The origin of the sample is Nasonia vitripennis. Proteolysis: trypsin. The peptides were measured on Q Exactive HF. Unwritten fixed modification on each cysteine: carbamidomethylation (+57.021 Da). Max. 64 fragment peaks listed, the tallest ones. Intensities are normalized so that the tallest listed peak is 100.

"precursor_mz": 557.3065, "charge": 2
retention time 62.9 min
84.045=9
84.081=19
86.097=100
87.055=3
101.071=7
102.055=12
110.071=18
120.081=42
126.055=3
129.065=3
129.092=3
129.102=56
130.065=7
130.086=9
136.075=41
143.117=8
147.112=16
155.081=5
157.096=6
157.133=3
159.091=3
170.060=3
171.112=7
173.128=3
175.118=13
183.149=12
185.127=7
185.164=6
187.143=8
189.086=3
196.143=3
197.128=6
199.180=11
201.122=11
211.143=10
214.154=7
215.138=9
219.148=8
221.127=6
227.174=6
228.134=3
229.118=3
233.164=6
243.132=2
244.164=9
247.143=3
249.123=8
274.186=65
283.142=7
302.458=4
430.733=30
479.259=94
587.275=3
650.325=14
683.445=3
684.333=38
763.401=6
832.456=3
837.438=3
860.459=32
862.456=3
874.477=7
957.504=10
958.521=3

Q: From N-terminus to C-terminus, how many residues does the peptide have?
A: It contains 10 residues.

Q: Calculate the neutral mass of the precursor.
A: (m/z − 1.00728) × 2 = 1112.598 Da.

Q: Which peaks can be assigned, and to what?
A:
86.097: immonium L/I
87.055: immonium N
120.081: immonium F
129.102: a2
157.096: b2
175.118: y1
183.149: int(PL-CO)
197.128: int(VP)
211.143: int(PL)
274.186: y2
430.733: y7++
479.259: y8++
650.325: y5
684.333: int(PPLFND)
763.401: y6
860.459: y7
957.504: y8

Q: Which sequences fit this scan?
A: GVPPLFNDVR
How sure: 99%

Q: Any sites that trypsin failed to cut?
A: Zero missed sites.

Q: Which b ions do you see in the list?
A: b2.

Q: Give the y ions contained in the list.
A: y1, y2, y5, y6, y7 and y8.

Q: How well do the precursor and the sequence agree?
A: The theoretical m/z is 557.3062, which gives an error of +0.5 ppm.